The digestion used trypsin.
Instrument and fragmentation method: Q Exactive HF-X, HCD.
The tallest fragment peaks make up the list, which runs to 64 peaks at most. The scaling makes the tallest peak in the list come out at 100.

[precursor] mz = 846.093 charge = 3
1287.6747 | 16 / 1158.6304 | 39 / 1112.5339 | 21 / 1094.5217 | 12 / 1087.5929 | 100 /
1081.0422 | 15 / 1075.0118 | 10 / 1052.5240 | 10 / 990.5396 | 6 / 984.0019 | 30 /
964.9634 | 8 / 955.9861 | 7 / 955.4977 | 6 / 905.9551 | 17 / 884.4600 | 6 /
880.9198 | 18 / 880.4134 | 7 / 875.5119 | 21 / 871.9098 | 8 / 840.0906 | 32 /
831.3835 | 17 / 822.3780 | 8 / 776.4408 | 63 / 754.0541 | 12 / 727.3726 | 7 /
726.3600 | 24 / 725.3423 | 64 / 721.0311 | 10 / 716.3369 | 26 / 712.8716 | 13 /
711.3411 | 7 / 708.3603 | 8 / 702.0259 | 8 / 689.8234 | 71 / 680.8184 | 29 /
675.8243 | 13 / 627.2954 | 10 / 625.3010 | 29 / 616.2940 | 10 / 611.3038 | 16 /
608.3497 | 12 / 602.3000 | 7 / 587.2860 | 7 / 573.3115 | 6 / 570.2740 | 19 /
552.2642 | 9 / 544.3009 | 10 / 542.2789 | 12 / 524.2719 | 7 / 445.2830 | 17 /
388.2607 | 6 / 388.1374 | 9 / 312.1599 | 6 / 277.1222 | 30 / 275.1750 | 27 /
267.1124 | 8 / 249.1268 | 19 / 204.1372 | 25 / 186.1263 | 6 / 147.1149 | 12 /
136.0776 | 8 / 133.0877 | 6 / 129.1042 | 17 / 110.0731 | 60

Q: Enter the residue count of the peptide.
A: 25 residues.

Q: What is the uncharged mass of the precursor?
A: 2535.257 Da, i.e. (m/z − 1.00728) × 3.

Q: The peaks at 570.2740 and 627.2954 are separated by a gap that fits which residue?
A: They sit 57.0214 apart, and that matches glycine (G) (residue mass 57.0215).

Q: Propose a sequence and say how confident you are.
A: EFVGHGVGPTMHEAPDVPAYGLAGK 99%

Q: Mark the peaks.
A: 147.1149 -> y1+, 204.1372 -> y2+, 275.1750 -> y3+, 388.2607 -> y4+, 445.2830 -> y5+, 608.3497 -> y6+, 776.4408 -> y8+, 875.5119 -> y9+, 990.5396 -> y10+, 1087.5929 -> y11+, 544.3009 -> y11++, 1158.6304 -> y12+, 1287.6747 -> y13+, 712.8716 -> y14++, 905.9551 -> y18++, 955.4977 -> y19++, 984.0019 -> y20++, 1052.5240 -> y21++, 1081.0422 -> y22++, 721.0311 -> y22+++, 754.0541 -> y23+++, 277.1222 -> b2+, 570.2740 -> b5+, 627.2954 -> b6+, 726.3600 -> b7+, 1112.5339 -> b11+, 625.3010 -> b12++, 689.8234 -> b13++, 725.3423 -> b14++, 831.3835 -> b16++, 880.9198 -> b17++, 964.9634 -> b19++, 1075.0118 -> b21++, 129.1042 -> y1-H2O+, 186.1263 -> y2-H2O+, 552.2642 -> b5-H2O+, 708.3603 -> b7-H2O+, 1094.5217 -> b11-H2O+, 616.2940 -> b12-H2O++, 680.8184 -> b13-H2O++, 716.3369 -> b14-H2O++, 822.3780 -> b16-H2O++, 871.9098 -> b17-H2O++, 249.1268 -> a2+, 542.2789 -> a5+, 840.0906 -> precursor-H2O+++, 267.1124 -> HE internal, 312.1599 -> PDV internal, 573.3115 -> PAYGLA internal, 110.0731 -> imm H, 136.0776 -> imm Y